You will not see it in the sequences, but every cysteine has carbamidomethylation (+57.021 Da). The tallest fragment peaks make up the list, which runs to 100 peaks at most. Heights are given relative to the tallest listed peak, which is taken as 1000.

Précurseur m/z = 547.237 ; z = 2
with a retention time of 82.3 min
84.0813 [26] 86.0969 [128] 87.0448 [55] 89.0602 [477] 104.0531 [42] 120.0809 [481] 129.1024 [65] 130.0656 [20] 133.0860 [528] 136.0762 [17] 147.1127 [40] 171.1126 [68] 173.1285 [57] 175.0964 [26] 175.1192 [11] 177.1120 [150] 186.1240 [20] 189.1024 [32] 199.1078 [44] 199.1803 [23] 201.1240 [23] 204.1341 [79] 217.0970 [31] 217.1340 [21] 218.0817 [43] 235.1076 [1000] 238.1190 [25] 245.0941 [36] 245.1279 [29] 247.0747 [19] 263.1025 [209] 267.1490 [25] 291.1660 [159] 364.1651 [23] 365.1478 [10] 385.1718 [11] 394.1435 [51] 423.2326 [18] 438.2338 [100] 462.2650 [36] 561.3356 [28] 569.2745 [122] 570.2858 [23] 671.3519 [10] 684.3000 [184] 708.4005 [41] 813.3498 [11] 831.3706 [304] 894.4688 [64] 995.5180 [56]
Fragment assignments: 147.1127: y1, 204.1341: y2, 291.1660: y3, 438.2338: y4, 569.2745: y5, 684.3000: y6, 831.3706: y7, 263.1025: b2, 129.1024: y1-H2O, 186.1240: y2-H2O, 245.0941: b2-H2O, 235.1076: a2, 247.0747: DM internal, 394.1435: FDM internal, 84.0813: immonium K-NH3, 104.0531: immonium M, 120.0809: immonium F
ID: N(deam)FFDMFSGK
Match confidence: near certain, 98%
Also possible: none found
PTMs: deamidation on N1
Calculated mass: 1092.4586 Da
Bonds covered: 7 of 8
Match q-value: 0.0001
Species: Psylliodes chrysocephalus
Residues the ladder does not order: N1-F2

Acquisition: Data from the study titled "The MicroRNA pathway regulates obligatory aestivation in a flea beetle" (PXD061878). The sample comes from Psylliodes chrysocephalus. Conditions of this sample: material: whole body, adult females (pool of 4). The sample was digested using trypsin. Fragmentation: HCD; instrument: Q Exactive.